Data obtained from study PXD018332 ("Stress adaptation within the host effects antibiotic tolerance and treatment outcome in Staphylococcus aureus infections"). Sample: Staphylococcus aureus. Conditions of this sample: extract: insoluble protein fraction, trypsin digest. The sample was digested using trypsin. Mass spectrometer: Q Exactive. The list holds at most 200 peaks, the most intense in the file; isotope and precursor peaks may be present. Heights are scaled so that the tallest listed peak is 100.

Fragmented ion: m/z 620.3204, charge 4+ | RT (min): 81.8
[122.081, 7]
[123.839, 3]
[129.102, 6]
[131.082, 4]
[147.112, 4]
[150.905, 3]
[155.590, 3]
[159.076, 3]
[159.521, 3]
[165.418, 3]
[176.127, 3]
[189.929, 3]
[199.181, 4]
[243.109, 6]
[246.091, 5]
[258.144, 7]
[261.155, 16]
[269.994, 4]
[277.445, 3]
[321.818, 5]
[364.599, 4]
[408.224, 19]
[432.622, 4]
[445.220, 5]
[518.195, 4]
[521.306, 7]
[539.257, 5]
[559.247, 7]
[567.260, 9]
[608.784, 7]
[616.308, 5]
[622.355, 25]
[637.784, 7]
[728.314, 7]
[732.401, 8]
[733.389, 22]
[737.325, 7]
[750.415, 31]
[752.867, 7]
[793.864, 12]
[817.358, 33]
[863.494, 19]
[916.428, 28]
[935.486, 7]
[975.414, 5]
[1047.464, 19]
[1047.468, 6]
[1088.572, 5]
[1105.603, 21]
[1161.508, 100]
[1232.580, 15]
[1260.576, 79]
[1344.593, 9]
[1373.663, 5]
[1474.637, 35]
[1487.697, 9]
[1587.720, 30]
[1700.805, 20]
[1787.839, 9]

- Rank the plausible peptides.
  HQIEGHDVMNVINQLQTLFNK
Probability correct: 0.99

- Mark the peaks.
  y1-H2O = 129.102; y2^2 = 131.082; y1 = 147.112; internal-NQ = 243.109; internal-MN = 246.091; y2 = 261.155; y3 = 408.224; y4 = 521.306; b14^3 = 539.257; y5 = 622.355; y6-H2O = 732.401; y6-NH3 = 733.389; y6 = 750.415; b7 = 817.358; y7 = 863.494; b8 = 916.428; b9 = 1047.468; y9-NH3 = 1088.572; y9 = 1105.603; b10 = 1161.508; a11 = 1232.580; b11 = 1260.576; b12 = 1373.663; b13 = 1487.697

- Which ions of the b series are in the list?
  b7, b8, b9, b10, b11, b12, b13 and b14.

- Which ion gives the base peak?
  The identity of the m/z 1161.508 peak is b10: the first 10 residues (HQIEGHDVMN), charge 1+.